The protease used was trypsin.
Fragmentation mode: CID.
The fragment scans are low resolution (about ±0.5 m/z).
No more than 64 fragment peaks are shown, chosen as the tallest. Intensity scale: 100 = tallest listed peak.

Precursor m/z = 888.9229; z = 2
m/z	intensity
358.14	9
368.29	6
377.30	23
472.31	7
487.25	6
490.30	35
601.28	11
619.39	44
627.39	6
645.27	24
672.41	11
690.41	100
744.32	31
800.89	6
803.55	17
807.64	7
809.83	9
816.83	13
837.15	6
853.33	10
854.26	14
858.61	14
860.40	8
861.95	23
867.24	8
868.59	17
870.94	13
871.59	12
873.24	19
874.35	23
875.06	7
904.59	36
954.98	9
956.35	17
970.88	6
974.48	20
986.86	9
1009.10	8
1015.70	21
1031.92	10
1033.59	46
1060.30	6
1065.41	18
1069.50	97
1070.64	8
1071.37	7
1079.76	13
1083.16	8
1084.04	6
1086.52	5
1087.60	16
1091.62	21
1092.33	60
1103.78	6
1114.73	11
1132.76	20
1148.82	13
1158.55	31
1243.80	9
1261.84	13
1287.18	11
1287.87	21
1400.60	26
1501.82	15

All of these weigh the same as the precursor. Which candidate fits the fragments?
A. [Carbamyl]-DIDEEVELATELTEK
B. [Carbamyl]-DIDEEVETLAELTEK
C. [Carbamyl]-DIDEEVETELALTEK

Option B, [Carbamyl]-DIDEEVETLAELTEK. b and y ion matches: 16 for A, 19 for B and 16 for C.

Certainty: high, 90%
Marked peaks: 377.30 [y3], 490.30 [y4], 619.39 [y5], 690.41 [y6], 803.55 [y7], 904.59 [y8], 1033.59 [y9], 1132.76 [y10], 1261.84 [y11], 645.27 [b5], 744.32 [b6], 974.48 [b8], 1087.60 [b9], 1158.55 [b10], 1400.60 [b12], 1501.82 [b13], 472.31 [y4-H2O], 601.28 [y5-H2O], 672.41 [y6-H2O], 800.89 [y14-H2O++], 627.39 [b5-H2O], 956.35 [b8-H2O], 1069.50 [b9-H2O], 1070.64 [b9-H2O isotope]